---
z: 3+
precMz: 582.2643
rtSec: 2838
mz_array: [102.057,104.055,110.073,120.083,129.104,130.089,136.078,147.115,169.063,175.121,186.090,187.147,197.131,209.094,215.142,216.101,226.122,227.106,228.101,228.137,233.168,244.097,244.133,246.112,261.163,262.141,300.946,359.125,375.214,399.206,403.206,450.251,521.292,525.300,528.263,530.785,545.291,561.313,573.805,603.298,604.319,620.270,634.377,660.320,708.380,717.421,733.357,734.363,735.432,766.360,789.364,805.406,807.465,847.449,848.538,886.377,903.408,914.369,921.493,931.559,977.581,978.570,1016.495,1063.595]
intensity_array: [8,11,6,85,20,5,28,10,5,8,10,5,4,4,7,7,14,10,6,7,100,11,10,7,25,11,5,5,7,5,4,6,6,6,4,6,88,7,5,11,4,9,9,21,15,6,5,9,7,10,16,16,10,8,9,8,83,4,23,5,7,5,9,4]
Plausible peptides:
#1 MPELSEYEYGFHDK (90%)
Mods: none
Elemental formula: C79H109N17O26S
Theoretical neutral mass: 1743.7450 Da
Precursor error: +14.9 ppm
Explained intensity: 25%
Cleavages seen: 5 of 13
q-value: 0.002
Protein: Fe-S cluster assembly protein SufB (sufB, A0A1D2KL64)
Location: 5-18
Species: Brochothrix thermosphacta
Measured neutral mass: 1743.771 Da
Matched peaks: imm(E) at 102.057; imm(M) at 104.055; imm(H) at 110.073; imm(F) at 120.083; y1-H2O at 129.104; y1-NH3 at 130.089; imm(Y) at 136.078; y1 at 147.115; y2-H2O at 244.133; y2 at 262.141; y3 at 399.206; y4-H2O at 528.263; y5 at 603.298; y6 at 766.360
Likely also present: FLNEDPWSR (2+), giving y1 at 175.121; b2 at 261.163; y4 at 545.291; y5 at 660.320; y6 at 789.364; y7 at 903.408; y8 at 1016.495

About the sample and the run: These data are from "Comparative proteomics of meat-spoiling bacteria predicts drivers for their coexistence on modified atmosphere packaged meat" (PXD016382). Conditions of this sample: material: bacterial cells; medium: meat simulation medium; time: exponential growth phase. The peptides result from digestion with trypsin. Instrument: Q Exactive HF-X; fragmentation: HCD.